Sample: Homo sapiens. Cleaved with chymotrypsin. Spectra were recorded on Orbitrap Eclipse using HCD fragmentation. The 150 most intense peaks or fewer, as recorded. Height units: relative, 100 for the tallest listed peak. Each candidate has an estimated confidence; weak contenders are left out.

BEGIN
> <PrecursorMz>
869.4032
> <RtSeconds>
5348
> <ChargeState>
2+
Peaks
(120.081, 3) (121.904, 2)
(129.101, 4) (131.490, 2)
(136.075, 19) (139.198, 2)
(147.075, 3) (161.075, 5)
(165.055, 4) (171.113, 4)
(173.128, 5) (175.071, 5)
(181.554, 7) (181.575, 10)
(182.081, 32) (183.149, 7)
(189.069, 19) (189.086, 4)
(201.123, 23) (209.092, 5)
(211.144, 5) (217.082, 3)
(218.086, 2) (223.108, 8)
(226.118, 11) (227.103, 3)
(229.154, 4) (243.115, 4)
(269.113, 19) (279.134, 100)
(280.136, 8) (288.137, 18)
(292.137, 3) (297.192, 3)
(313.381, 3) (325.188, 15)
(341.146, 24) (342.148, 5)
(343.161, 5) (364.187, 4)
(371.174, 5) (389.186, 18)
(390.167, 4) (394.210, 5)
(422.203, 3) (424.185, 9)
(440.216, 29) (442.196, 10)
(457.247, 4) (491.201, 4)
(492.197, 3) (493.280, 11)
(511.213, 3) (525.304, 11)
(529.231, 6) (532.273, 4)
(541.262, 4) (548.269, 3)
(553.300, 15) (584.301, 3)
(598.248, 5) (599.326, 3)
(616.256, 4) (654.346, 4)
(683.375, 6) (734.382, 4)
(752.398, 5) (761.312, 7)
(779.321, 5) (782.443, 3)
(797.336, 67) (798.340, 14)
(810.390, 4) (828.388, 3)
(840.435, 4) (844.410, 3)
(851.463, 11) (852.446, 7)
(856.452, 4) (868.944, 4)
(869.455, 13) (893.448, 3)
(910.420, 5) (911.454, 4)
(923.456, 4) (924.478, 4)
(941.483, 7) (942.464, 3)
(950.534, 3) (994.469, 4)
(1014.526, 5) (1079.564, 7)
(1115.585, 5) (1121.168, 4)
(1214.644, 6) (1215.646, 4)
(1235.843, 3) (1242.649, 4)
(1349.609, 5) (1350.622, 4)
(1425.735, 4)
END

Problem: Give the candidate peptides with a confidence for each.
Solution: GMVTPINDLPGADTSSY
P(correct): 0.99

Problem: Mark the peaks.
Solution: 136.075 = imm. Y, 161.075 = a2, 182.081 = y1, 189.069 = b2, 226.118 = int. PGA, 269.113 = y2, 288.137 = b3, 325.188 = int. PIN, 341.146 = int. PGAD, 342.148 = int. PGAD M+1, 343.161 = int. IND, 371.174 = b4-18, 389.186 = b4, 440.216 = int. PIND, 442.196 = int. PGADT, 553.300 = int. PINDL, 599.326 = b6, 779.321 = y8-18, 797.336 = y8, 798.340 = y8 M+1, 810.390 = b8-18, 828.388 = b8, 910.420 = y9, 923.456 = b9-18, 941.483 = b9, 1349.609 = y13, 1350.622 = y13 M+1

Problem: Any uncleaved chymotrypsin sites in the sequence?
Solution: Count: 0.

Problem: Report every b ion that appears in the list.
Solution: b2, b3, b4, b6, b8 and b9.